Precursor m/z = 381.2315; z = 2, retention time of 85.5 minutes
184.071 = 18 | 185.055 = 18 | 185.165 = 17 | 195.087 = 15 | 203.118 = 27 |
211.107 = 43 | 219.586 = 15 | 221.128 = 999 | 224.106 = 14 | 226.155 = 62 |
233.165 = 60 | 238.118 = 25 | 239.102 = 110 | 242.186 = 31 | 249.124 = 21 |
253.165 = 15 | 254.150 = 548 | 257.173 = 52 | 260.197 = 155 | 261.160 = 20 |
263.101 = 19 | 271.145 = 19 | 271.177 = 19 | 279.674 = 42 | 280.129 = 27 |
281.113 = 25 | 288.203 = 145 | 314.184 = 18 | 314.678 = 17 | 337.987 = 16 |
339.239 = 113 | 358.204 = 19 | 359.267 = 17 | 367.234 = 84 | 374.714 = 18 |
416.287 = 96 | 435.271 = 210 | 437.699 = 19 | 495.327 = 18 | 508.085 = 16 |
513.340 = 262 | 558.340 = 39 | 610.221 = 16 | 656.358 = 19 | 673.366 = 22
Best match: TFPGVIK (confidence 0.98)
Modified residues: none; Calculated mass: 760.4483 Da; Mass error: +0.2 ppm; Explained intensity: 63%; Observed mass: 760.448 Da; Order taken from the database: T1-F2, I6-K7
What each peak is:
184.071 = 18 [?] | 185.055 = 18 [?] | 185.165 = 17 [?] | 195.087 = 15 [?] | 203.118 = 27 [?] |
211.107 = 43 [?] | 219.586 = 15 [?] | 221.128 = 999 [a2] | 224.106 = 14 [?] | 226.155 = 62 [?] |
233.165 = 60 [?] | 238.118 = 25 [?] | 239.102 = 110 [?] | 242.186 = 31 [y2-H2O] | 249.124 = 21 [b2] |
253.165 = 15 [?] | 254.150 = 548 [internal-PGV] | 257.173 = 52 [y5²⁺] | 260.197 = 155 [y2] | 261.160 = 20 [?] |
263.101 = 19 [?] | 271.145 = 19 [?] | 271.177 = 19 [?] | 279.674 = 42 [?] | 280.129 = 27 [?] |
281.113 = 25 [?] | 288.203 = 145 [?] | 314.184 = 18 [?] | 314.678 = 17 [?] | 337.987 = 16 [?] |
339.239 = 113 [?] | 358.204 = 19 [?] | 359.267 = 17 [y3] | 367.234 = 84 [internal-PGVI] | 374.714 = 18 [?] |
416.287 = 96 [y4] | 435.271 = 210 [?] | 437.699 = 19 [?] | 495.327 = 18 [?] | 508.085 = 16 [?] |
513.340 = 262 [y5] | 558.340 = 39 [?] | 610.221 = 16 [?] | 656.358 = 19 [?] | 673.366 = 22 [?]

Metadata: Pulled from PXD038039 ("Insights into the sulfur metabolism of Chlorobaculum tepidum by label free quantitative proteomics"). The sample was prepared from Chlorobaculum tepidum TLS. Experimental condition: material: whole cell lysate; time: 20 hours post incubation. Proteolysis was carried out with trypsin. Fragmentation mode: HCD.